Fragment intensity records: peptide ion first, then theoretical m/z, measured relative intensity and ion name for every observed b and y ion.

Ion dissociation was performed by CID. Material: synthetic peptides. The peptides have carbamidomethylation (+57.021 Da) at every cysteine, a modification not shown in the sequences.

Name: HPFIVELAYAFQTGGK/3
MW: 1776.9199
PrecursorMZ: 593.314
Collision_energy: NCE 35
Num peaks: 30
181.605 2 y4^2+
235.119 3 b2
261.156 2 y3
319.169 2 y6^2+
354.687 2 y7^2+
362.203 8 y4
418.737 23 b7^2+
436.219 12 y8^2+
454.255 49 b8^2+
471.738 1 y9^2+
490.262 5 y5
495.271 3 b4
528.280 3 y10^2+
535.787 36 b9^2+
571.306 100 b10^2+
637.330 22 y6
644.840 7 b11^2+
698.877 2 y13^2+
708.367 16 y7
723.382 14 b6
759.393 6 b13^2+
772.411 1 y14^2+
816.414 5 b15^2+
820.938 2 y15^2+
836.466 10 b7
871.431 12 y8
907.504 36 b8
942.468 4 y9
1070.567 4 b9
1141.604 3 b10

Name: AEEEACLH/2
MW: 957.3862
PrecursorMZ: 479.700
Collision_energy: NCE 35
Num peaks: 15
156.077 5 y1
201.087 56 b2
250.618 1 y4^2+
269.161 11 y2
330.130 12 b3
379.661 18 y6^2+
429.191 27 y3
444.182 8 y7^2+
459.172 19 b4
500.229 32 y4
530.209 12 b5
629.271 35 y5
690.240 3 b6
758.314 100 y6
803.324 5 b7

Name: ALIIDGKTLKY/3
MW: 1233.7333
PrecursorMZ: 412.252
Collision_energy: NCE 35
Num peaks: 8
185.128 8 b2
298.213 2 b3
355.216 5 y6^2+
356.224 2 b7^2+
469.271 14 y8^2+
526.324 100 b5
582.355 2 y10^2+
583.345 1 b6

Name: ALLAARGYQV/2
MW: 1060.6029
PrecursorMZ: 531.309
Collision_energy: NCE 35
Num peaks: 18
185.128 5 b2
246.145 7 y2
298.213 9 b3
369.250 5 b4
409.208 4 y3
439.248 26 y8^2+
440.287 3 b5
466.230 6 y4
472.769 100 b9^2+
495.790 2 y9^2+
596.388 11 b6
622.331 6 y5
653.409 2 b7
693.368 14 y6
764.405 19 y7
816.473 27 b8
877.489 13 y8
944.531 9 b9

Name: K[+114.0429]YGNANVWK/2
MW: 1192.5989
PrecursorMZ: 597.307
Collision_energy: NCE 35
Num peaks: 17
333.192 26 y2
406.208 30 b2
431.214 1 b7^2+
432.261 8 y3
463.230 5 b3
476.238 4 y8^2+
524.254 2 b8^2+
546.303 8 y4
577.273 8 b4
617.341 12 y5
648.310 7 b5
731.383 6 y6
762.353 7 b6
788.405 100 y7
861.421 23 b7
951.468 13 y8
1047.501 19 b8

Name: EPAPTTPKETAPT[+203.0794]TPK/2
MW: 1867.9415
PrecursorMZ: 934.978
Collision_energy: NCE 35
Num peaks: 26
345.213 3 y3
562.285 3 b11^2+
597.288 7 b6
649.340 1 y4
687.362 2 y11^2+
694.341 1 b7
737.885 3 y12^2+
746.393 15 y5
786.412 36 y13^2+
813.399 1 b14^2+
817.430 6 y6
822.436 27 b8
861.925 3 b15^2+
870.457 100 y15^2+
918.478 5 y7
951.478 2 b9
1047.521 5 y8
1052.526 3 b10
1123.563 15 b11
1175.615 1 y9
1272.668 35 y10
1373.716 3 y11
1474.764 1 y12
1524.743 1 b13
1571.816 5 y13
1625.791 4 b14